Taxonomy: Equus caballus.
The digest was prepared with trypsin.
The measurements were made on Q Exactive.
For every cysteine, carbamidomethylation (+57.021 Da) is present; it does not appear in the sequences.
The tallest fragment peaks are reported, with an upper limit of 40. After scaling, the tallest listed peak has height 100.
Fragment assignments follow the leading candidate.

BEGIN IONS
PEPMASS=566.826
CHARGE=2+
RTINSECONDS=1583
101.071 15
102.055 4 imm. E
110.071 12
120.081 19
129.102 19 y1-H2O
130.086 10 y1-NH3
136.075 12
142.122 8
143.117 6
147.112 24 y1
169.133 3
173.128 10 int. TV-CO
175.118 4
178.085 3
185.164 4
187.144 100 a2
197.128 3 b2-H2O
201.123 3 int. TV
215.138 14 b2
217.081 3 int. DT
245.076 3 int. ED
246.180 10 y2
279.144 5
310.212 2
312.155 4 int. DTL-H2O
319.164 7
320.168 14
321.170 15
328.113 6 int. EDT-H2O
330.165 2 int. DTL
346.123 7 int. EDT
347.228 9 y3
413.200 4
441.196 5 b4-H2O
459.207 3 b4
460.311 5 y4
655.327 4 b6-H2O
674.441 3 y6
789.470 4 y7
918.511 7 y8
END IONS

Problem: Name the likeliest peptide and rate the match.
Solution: {"TIEDTLLTVK": 0.99}